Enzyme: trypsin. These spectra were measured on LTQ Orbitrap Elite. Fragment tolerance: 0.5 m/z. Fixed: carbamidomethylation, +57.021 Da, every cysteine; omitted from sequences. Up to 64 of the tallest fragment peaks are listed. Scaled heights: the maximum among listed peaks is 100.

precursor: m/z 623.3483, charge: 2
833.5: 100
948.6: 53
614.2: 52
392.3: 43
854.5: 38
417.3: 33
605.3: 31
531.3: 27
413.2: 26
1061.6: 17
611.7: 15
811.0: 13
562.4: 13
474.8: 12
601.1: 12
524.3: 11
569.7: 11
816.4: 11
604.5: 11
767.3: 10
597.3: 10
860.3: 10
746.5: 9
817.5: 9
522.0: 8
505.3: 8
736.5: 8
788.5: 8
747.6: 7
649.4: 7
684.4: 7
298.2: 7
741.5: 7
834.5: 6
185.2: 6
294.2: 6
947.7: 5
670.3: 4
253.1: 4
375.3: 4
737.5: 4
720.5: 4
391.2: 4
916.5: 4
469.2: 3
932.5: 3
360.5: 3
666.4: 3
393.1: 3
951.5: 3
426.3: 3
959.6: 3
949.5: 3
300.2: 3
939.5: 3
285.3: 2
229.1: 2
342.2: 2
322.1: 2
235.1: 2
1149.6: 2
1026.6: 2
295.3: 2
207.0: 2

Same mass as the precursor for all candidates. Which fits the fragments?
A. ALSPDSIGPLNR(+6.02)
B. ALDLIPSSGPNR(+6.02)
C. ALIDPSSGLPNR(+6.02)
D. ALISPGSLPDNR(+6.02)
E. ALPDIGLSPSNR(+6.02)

The answer is C. The b and y ion matches total 9 for A, 13 for B, 20 for C, 8 for D and 7 for E.

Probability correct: 99%
Peak annotations: 833.5 (y8) | 948.6 (y9) | 614.2 (prec-H2O++) | 392.3 (y3) | 854.5 (b9) | 417.3 (y8++) | 531.3 (y10++) | 413.2 (b4) | 1061.6 (y10) | 562.4 (y5) | 474.8 (y9++) | 816.4 (y8-NH3) | 597.3 (b6) | 505.3 (y4) | 736.5 (y7) | 649.4 (y6) | 684.4 (b7) | 298.2 (b3) | 741.5 (b8) | 834.5 (y8 iso1) | 185.2 (b2) | 375.3 (y3-NH3) | 737.5 (y7 iso1) | 666.4 (b7-H2O) | 393.1 (y3 iso1) | 951.5 (b10) | 949.5 (y9 iso1)